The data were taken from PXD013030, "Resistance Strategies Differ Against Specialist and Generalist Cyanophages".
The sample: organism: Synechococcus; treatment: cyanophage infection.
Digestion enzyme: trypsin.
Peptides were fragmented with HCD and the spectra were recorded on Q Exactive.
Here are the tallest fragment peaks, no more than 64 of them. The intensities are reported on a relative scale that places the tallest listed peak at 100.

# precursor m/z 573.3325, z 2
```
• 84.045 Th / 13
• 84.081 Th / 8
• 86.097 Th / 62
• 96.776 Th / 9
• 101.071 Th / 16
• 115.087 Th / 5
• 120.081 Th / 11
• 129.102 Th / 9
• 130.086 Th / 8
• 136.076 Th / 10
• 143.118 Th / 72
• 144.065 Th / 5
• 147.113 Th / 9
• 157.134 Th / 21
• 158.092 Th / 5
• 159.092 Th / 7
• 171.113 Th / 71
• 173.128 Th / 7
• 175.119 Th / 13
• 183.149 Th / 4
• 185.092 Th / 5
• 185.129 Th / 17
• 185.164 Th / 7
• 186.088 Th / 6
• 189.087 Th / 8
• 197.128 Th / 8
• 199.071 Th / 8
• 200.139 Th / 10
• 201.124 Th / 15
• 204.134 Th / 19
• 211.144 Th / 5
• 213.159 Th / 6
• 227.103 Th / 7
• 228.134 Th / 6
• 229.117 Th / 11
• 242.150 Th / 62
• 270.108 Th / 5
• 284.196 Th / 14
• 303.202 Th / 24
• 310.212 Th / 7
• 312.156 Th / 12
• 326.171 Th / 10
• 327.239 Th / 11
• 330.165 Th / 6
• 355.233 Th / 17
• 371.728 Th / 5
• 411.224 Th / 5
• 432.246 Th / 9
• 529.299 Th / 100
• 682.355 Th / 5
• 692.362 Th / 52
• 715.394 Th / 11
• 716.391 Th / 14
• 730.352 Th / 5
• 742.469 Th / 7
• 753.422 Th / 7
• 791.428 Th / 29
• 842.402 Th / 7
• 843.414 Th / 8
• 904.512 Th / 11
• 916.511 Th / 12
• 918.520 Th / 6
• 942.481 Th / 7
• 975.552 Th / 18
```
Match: AVALVYPE[Carbamidomethyl]VK 35% / AVALVYPEVK[Carbamidomethyl] 15%
The site of the modification is ambiguous.
Peak assignments (best match):
* 529.299 = y4
* 143.118 = a2
* 171.113 = b2
* 86.097 = imm L/I
* 242.150 = b3
* 692.362 = y5
* 791.428 = y6
* 157.134 = AL-CO internal
* 975.552 = y8
* 185.129 = AL internal
* 355.233 = b4
* 284.196 = VAL internal
* 327.239 = a4
* 904.512 = y7
* 136.076 = imm Y
* 432.246 = y3
* 129.102 = y1-H2O
* 147.113 = y1
* 130.086 = y1-NH3
* 84.081 = imm K-NH3
* 185.164 = LV-CO internal
* 213.159 = LV internal